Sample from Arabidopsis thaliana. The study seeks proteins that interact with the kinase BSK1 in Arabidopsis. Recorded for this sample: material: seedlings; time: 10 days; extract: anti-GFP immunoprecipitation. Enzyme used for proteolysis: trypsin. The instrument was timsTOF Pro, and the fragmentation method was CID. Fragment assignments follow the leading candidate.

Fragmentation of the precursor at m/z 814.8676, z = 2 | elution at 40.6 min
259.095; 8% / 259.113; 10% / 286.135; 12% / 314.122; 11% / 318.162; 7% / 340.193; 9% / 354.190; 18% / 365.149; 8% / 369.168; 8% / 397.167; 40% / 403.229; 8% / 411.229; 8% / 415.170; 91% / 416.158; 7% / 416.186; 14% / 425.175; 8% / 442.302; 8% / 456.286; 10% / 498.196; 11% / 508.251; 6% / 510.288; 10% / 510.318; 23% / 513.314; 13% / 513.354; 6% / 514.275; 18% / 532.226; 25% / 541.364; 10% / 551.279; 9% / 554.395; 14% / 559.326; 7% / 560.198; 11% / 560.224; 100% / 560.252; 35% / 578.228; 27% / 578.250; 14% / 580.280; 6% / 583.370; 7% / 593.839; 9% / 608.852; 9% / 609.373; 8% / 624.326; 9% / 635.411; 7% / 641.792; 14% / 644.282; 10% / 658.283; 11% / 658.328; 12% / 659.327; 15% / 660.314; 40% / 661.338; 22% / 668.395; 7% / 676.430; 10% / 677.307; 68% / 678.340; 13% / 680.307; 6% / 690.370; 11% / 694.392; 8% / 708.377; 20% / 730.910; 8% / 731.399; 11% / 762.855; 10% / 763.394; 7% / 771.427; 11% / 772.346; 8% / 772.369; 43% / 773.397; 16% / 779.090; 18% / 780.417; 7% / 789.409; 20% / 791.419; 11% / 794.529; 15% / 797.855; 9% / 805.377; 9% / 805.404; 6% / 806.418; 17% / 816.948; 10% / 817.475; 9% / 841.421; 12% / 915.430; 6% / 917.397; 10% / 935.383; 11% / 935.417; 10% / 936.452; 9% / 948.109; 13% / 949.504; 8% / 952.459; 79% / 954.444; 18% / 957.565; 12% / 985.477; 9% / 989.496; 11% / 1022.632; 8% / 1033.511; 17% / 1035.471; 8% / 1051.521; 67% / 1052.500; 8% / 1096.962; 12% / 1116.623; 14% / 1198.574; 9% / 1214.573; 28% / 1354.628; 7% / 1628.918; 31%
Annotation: 259.095 [y2-NH3+]; 314.122 [b3+]; 397.167 [b4-H2O+]; 415.170 [b4+]; 560.224 [b5-H2O+]; 578.228 [b5+]; 641.792 [b11++]; 644.282 [y6-NH3+]; 658.328 [y11++]; 677.307 [b6+]; 772.346 [y7-NH3+]; 935.417 [y8-NH3+]; 952.459 [y8+]; 1033.511 [y9-H2O+]; 1051.521 [y9+]; 1214.573 [y10+]
Proposed peptide: C(pyrocam)GLTYVYQKEGAQE
Confidence in the match: tentative, 40%